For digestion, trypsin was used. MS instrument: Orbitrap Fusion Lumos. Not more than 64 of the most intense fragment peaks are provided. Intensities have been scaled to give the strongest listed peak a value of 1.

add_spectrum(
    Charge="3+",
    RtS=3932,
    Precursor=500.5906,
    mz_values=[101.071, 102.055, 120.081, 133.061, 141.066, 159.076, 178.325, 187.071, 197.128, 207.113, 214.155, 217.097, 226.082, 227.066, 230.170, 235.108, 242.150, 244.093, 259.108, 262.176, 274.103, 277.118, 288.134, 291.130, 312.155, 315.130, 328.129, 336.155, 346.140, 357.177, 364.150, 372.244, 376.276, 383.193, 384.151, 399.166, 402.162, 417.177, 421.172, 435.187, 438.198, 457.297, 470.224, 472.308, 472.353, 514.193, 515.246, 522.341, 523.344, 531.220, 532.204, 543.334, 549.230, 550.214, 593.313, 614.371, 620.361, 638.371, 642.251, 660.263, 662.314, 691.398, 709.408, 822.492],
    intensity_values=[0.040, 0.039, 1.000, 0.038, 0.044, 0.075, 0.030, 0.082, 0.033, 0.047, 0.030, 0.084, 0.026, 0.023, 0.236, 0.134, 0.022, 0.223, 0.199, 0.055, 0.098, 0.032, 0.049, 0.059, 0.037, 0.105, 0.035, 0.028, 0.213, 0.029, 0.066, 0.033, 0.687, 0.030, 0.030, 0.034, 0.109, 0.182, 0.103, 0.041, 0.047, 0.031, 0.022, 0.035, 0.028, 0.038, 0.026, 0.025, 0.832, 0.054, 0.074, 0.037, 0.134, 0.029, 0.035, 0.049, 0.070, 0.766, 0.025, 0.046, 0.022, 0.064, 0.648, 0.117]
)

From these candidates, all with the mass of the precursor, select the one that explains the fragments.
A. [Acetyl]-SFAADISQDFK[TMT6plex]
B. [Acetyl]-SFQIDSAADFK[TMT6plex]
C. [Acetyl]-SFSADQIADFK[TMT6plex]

Answer: C

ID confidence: very high, 99%
Assignments: imm F (120.081), y2 (523.344), y3 (638.371), y1 (376.276), y4 (709.408), tag ion (230.170), internal DQ (244.093), b3-18 (346.140), b2-18 (259.108), b4-18 (417.177), internal FS (235.108), y5 (822.492), internal SADQ (402.162), internal ADQ (315.130), internal FSAD (421.172), internal SAD (274.103), internal FS-18 (217.097), internal AD (187.071), internal SA (159.076), b5-18 (532.204), y3-18 (620.361), b3 (364.150), y4-18 (691.398), y2^2 (262.176), internal FS-28 (207.113), b6-18 (660.263), internal SA-18 (141.066), b4 (435.187), imm Q (101.071), a1 (102.055), b2 (277.118), internal QI-28 (214.155), internal DQI (357.177), b5 (550.214), a3 (336.155), internal QI (242.150)